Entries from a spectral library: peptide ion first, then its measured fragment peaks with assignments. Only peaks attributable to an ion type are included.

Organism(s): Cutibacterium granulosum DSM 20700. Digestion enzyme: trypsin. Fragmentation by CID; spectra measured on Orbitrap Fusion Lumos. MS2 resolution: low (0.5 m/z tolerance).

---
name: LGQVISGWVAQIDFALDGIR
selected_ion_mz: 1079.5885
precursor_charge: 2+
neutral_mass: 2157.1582
ms2:
- moz: 345.19
  rel: 29.30
  ion: "y3"
- moz: 370.23
  rel: 8.79
  ion: "a4"
- moz: 398.26
  rel: 26.37
  ion: "b4"
- moz: 460.27
  rel: 27.39
  ion: "y4"
- moz: 511.41
  rel: 20.87
  ion: "b5"
- moz: 512.26
  rel: 9.47
  ion: "b5 M+1"
- moz: 573.51
  rel: 13.66
  ion: "y5"
- moz: 644.43
  rel: 54.64
  ion: "y6"
- moz: 791.54
  rel: 25.68
  ion: "y7"
- moz: 813.44
  rel: 12.19
  ion: "a8"
- moz: 824.55
  rel: 17.64
  ion: "b8-17"
- moz: 841.55
  rel: 15.45
  ion: "b8"
- moz: 842.69
  rel: 8.96
  ion: "b8 M+1"
- moz: 906.56
  rel: 62.26
  ion: "y8"
- moz: 907.42
  rel: 32.20
  ion: "y8 M+1"
- moz: 923.56
  rel: 12.10
  ion: "b9-17"
- moz: 940.56
  rel: 67.58
  ion: "b9"
- moz: 941.75
  rel: 34.77
  ion: "b9 M+1"
- moz: 994.56
  rel: 9.52
  ion: "b10-17 or y18(2+)"
- moz: 1011.69
  rel: 28.10
  ion: "b10"
- moz: 1019.65
  rel: 34.91
  ion: "y9"
- moz: 1020.61
  rel: 10.96
  ion: "y9 M+1"
- moz: 1139.69
  rel: 29.71
  ion: "b11"
- moz: 1140.63
  rel: 11.13
  ion: "b11 M+1"
- moz: 1147.68
  rel: 50.59
  ion: "y10"
- moz: 1148.63
  rel: 32.57
  ion: "y10 M+1"
- moz: 1218.81
  rel: 100.00
  ion: "y11"
- moz: 1219.76
  rel: 92.24
  ion: "y11 M+1"
- moz: 1252.82
  rel: 40.16
  ion: "b12"
- moz: 1253.82
  rel: 21.62
  ion: "b12 M+1"
- moz: 1317.77
  rel: 38.23
  ion: "y12"
- moz: 1503.83
  rel: 23.78
  ion: "y13"
- moz: 1504.84
  rel: 20.42
  ion: "y13 M+1"
- moz: 1561.11
  rel: 37.70
  ion: "y14"
- moz: 1647.97
  rel: 51.22
  ion: "y15"
- moz: 1648.96
  rel: 57.67
  ion: "y15 M+1"
- moz: 1761.00
  rel: 17.31
  ion: "y16"
Certainty: 0.99

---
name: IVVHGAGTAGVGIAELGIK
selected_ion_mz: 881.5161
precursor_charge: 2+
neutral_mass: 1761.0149
ms2:
- moz: 317.30
  rel: 10.66
  ion: "y3"
- moz: 421.32
  rel: 11.88
  ion: "a4"
- moz: 430.28
  rel: 6.67
  ion: "y4"
- moz: 449.28
  rel: 19.92
  ion: "b4"
- moz: 450.25
  rel: 6.70
  ion: "b4 M+1"
- moz: 506.30
  rel: 12.73
  ion: "b5"
- moz: 549.42
  rel: 6.42
  ion: "a6"
- moz: 559.36
  rel: 12.26
  ion: "y5 or b6-18"
- moz: 577.29
  rel: 21.62
  ion: "b6"
- moz: 630.55
  rel: 12.57
  ion: "y6"
- moz: 725.98
  rel: 79.69
  ion: "y16(2+)"
- moz: 735.53
  rel: 19.64
  ion: "b8"
- moz: 743.49
  rel: 10.31
  ion: "y7"
- moz: 775.68
  rel: 43.24
  ion: "y17(2+)"
- moz: 788.48
  rel: 12.32
  ion: "b9-18"
- moz: 800.56
  rel: 48.10
  ion: "y8"
- moz: 806.51
  rel: 23.28
  ion: "b9"
- moz: 807.44
  rel: 7.41
  ion: "b9 M+1"
- moz: 863.54
  rel: 17.58
  ion: "b10"
- moz: 864.39
  rel: 8.18
  ion: "b10 M+1"
- moz: 872.85
  rel: 22.69
  ion: "prec-18(2+)"
- moz: 899.62
  rel: 7.50
  ion: "y9"
- moz: 944.55
  rel: 6.48
  ion: "b11-18"
- moz: 956.69
  rel: 49.15
  ion: "y10"
- moz: 957.56
  rel: 6.81
  ion: "y10 M+1"
- moz: 962.67
  rel: 33.28
  ion: "b11"
- moz: 963.64
  rel: 10.74
  ion: "b11 M+1"
- moz: 1027.61
  rel: 25.24
  ion: "y11"
- moz: 1028.69
  rel: 13.44
  ion: "y11 M+1"
- moz: 1128.78
  rel: 23.02
  ion: "y12"
- moz: 1129.63
  rel: 8.42
  ion: "y12 M+1"
- moz: 1185.78
  rel: 53.66
  ion: "y13"
- moz: 1186.82
  rel: 17.35
  ion: "y13 M+1"
- moz: 1256.85
  rel: 24.22
  ion: "y14"
- moz: 1257.80
  rel: 8.21
  ion: "y14 M+1"
- moz: 1313.85
  rel: 100.00
  ion: "y15"
- moz: 1314.85
  rel: 42.75
  ion: "y15 M+1"
- moz: 1332.83
  rel: 9.67
  ion: "b15"
- moz: 1445.99
  rel: 13.16
  ion: "b16"
Certainty: 0.99

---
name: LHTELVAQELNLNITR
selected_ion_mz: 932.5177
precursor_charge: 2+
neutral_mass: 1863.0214
ms2:
- moz: 576.38
  rel: 35.70
  ion: "b5-18"
- moz: 594.36
  rel: 25.25
  ion: "b5"
- moz: 616.35
  rel: 70.73
  ion: "y5"
- moz: 693.49
  rel: 46.95
  ion: "b6"
- moz: 730.52
  rel: 61.84
  ion: "y6"
- moz: 843.45
  rel: 33.12
  ion: "y7"
- moz: 892.59
  rel: 39.45
  ion: "b8"
- moz: 923.68
  rel: 41.96
  ion: "prec-18(2+)"
- moz: 924.41
  rel: 63.16
  ion: "prec-17(2+)"
- moz: 972.59
  rel: 50.13
  ion: "y8"
- moz: 1134.61
  rel: 30.60
  ion: "b10"
- moz: 1171.62
  rel: 100.00
  ion: "y10"
- moz: 1172.55
  rel: 60.53
  ion: "y10 M+1"
- moz: 1248.78
  rel: 40.50
  ion: "b11"
- moz: 1362.00
  rel: 51.99
  ion: "b12"
- moz: 1588.94
  rel: 36.59
  ion: "b14"
- moz: 1589.89
  rel: 34.09
  ion: "b14 M+1"
- moz: 1613.97
  rel: 33.40
  ion: "y14"
- moz: 1615.00
  rel: 36.04
  ion: "y14 M+1"
Certainty: 0.99